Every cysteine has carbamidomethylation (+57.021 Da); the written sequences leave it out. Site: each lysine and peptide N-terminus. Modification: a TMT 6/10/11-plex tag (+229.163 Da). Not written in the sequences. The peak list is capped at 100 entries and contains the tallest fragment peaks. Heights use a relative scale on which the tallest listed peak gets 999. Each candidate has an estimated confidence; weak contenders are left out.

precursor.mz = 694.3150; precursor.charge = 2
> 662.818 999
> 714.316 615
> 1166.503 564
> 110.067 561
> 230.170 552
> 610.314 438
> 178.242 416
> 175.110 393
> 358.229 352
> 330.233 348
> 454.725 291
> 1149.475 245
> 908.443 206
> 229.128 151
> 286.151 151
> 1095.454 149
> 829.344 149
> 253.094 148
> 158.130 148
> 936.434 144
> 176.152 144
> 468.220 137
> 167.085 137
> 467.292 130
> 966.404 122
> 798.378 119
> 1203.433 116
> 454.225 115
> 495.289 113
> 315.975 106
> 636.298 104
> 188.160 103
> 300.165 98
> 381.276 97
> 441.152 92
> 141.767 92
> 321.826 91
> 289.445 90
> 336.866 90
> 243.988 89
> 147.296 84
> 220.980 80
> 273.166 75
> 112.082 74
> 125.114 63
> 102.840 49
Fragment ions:
- 714.32: y(6)-CH4SO
- 230.17: intact tag
- 610.31: b(3)
- 358.23: b(1)
- 330.23: a(1)
- 829.34: y(7)-CH4SO
- 468.22: b(6)++
- 467.29: a(2)
- 966.40: y(8)-CH4SO
- 798.38: b(5)
- 495.29: b(2)
Call: QHDMGHM(ox)MR (prob. 0.50); alternatively QHDMGHMM(ox)R (prob. 0.45)
Too few site-determining ions to place the modification firmly.
Precursor neutral mass: 1386.615 Da

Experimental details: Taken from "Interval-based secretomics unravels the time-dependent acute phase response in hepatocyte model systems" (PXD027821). The sample was prepared from Homo sapiens. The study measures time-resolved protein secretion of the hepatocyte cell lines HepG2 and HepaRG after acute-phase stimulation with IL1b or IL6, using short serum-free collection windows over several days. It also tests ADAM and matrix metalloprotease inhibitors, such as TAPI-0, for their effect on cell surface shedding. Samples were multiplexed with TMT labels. Experimental condition: material: secretome (cell culture supernatant). Digested with trypsin. Instrument = Q Exactive.